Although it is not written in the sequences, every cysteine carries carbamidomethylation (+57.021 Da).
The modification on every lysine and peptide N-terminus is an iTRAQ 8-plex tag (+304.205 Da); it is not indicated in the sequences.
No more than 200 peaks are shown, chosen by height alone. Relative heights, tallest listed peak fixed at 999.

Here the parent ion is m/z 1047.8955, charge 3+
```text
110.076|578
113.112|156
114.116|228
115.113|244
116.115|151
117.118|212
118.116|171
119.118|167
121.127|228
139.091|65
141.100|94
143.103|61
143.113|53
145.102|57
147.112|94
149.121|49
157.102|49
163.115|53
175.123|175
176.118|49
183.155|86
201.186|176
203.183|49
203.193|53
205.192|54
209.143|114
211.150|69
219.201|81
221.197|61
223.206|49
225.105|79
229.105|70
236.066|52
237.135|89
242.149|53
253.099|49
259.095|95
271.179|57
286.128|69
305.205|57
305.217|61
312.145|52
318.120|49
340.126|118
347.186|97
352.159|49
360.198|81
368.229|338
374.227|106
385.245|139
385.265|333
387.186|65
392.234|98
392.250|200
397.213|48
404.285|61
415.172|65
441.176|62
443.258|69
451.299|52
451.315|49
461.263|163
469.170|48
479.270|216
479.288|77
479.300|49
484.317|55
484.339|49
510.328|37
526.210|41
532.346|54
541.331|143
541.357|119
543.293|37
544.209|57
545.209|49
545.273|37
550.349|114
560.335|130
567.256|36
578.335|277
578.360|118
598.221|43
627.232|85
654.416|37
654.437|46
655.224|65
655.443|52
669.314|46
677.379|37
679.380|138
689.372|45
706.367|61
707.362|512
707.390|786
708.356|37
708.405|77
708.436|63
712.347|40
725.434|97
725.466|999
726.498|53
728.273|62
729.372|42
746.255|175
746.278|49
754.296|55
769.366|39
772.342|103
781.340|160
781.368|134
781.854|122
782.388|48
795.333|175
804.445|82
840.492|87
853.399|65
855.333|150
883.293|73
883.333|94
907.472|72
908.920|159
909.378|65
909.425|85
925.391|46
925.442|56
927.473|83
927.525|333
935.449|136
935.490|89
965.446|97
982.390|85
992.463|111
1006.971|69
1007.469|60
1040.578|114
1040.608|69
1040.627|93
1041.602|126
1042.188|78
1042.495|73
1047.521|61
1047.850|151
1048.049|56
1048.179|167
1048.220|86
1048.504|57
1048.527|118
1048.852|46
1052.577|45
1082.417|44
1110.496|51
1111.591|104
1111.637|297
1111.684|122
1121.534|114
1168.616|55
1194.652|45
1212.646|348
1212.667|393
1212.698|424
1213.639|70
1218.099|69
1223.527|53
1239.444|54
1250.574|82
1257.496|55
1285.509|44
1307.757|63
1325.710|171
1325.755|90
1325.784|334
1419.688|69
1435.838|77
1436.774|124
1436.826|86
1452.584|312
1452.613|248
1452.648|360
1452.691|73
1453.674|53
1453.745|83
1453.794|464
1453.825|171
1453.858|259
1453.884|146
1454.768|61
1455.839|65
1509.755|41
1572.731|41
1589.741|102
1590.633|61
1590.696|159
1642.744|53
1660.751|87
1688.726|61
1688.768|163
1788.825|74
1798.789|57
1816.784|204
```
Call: SSVEPMGEESDHVQITALSDALGVPIR
Chance of being right: 99%
PTMs: only the fixed ones
Precursor mass error: +21.6 ppm
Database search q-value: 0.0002
Measured neutral mass: 3140.665 Da
Fragment annotation:
y4 484.317
y5 2+ 271.179
y6 654.437
y7 725.466
y8 840.492
y9 927.525
y10 1040.608
y11 1111.637
y12 1212.698
y13 1325.784
y14 1453.825
y23 2+ 1218.099
b1 392.250
b2 479.270
b3 578.335
b4 707.390
b5 804.445
b6 935.490
b8 1121.534
b9 1250.574
b11 1452.648
b13 1688.768
b14 2+ 908.920
b15 2+ 965.446
y3-NH3 368.229
y7-NH3 708.436
y13-H2O 1307.757
y14-H2O 1435.838
y14-NH3 1436.826
b2-H2O 461.263
b3-H2O 560.335
b4-H2O 689.372
b14-H2O 1798.789
b16-H2O 2+ 1006.971
b17-H2O 2+ 1042.495
a3 550.349
precursor-NH3 3+ 1042.188
ALG internal 242.149
SDH internal 340.126
DHV internal 352.159
ALSD internal 387.186
ESDH internal 469.170
PMGEE internal 544.209
reporter 113.112
reporter 114.116
reporter 115.113
reporter 116.115
reporter 117.118
reporter 118.116
reporter 119.118
b14 2+ 13C 909.425
b16-H2O 2+ 13C 1007.469

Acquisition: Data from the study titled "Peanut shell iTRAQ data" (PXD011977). The origin of the sample is Arachis hypogaea. Digestion of the proteins employed trypsin. Mass spectrometer used: TripleTOF 5600.